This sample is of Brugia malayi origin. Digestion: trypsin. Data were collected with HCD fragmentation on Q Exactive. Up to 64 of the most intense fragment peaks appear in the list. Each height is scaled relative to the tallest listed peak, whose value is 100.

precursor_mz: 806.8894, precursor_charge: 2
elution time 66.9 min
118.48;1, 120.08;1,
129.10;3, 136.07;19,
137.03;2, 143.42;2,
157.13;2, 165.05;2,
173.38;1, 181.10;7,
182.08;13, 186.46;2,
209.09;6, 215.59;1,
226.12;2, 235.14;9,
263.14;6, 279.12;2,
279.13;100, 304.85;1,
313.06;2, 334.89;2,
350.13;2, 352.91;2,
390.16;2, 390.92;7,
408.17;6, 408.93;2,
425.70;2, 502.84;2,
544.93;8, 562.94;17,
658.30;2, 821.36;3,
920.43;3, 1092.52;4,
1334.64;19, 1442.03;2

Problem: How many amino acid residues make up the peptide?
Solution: Length: 14 residues.

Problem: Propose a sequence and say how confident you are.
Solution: VYGEDKEVTAIEPY, firm

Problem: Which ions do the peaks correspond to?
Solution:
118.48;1 n/a, 120.08;1 n/a,
129.10;3 n/a, 136.07;19 imm(Y),
137.03;2 n/a, 143.42;2 n/a,
157.13;2 n/a, 165.05;2 n/a,
173.38;1 n/a, 181.10;7 n/a,
182.08;13 y1, 186.46;2 n/a,
209.09;6 n/a, 215.59;1 n/a,
226.12;2 n/a, 235.14;9 a2,
263.14;6 b2, 279.12;2 n/a,
279.13;100 y2, 304.85;1 n/a,
313.06;2 n/a, 334.89;2 n/a,
350.13;2 int. YGE, 352.91;2 n/a,
390.16;2 y3-H2O, 390.92;7 n/a,
408.17;6 y3, 408.93;2 n/a,
425.70;2 n/a, 502.84;2 n/a,
544.93;8 n/a, 562.94;17 n/a,
658.30;2 n/a, 821.36;3 b7,
920.43;3 b8, 1092.52;4 b10,
1334.64;19 b12, 1442.03;2 n/a

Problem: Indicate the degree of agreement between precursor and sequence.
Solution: The expected m/z is 806.8907, making the error -1.6 ppm.

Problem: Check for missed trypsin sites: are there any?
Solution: n = 1; after K6.

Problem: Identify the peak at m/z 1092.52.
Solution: m/z 1092.52 is identified as b10, representing the first 10 residues (VYGEDKEVTA), charge 1+.

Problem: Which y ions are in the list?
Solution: y1, y2 and y3.